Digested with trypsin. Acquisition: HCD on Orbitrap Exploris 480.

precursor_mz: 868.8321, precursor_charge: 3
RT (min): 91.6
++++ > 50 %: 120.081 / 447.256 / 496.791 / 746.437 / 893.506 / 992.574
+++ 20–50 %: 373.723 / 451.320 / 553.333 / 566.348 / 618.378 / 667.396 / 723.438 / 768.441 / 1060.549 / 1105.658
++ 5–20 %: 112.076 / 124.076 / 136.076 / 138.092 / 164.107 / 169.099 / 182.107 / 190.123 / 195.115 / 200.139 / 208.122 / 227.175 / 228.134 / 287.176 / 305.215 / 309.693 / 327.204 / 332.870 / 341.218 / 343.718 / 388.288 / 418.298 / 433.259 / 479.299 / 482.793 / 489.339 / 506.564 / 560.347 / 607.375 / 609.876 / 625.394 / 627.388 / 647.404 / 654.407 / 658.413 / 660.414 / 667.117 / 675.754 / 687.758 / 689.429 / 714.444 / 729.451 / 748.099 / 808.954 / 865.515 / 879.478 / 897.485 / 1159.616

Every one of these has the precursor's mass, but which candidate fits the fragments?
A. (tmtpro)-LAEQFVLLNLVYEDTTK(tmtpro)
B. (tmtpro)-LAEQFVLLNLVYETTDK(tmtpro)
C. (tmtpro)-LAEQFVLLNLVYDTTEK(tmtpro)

(tmtpro)-LAEQFVLLNLVYETTDK(tmtpro), option B. Compare the matched b and y ions: 12 for A, 14 for B and 11 for C.

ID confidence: confident
What each peak is: 120.081 Imm-F, 136.076 Imm-Y, 200.139 internal-LN-CO, 227.175 internal-LL, 228.134 internal-LN, 305.215 whole tag, 327.204 internal-NLV, 341.218 internal-LLN, 418.298 b1, 451.320 y1, 489.339 b2, 566.348 y2, 618.378 b3, 667.396 y3, 746.437 b4, 768.441 y4, 865.515 a5, 879.478 y5-H2O, 893.506 b5, 897.485 y5, 992.574 b6, 1060.549 y6, 1105.658 b7, 1159.616 y7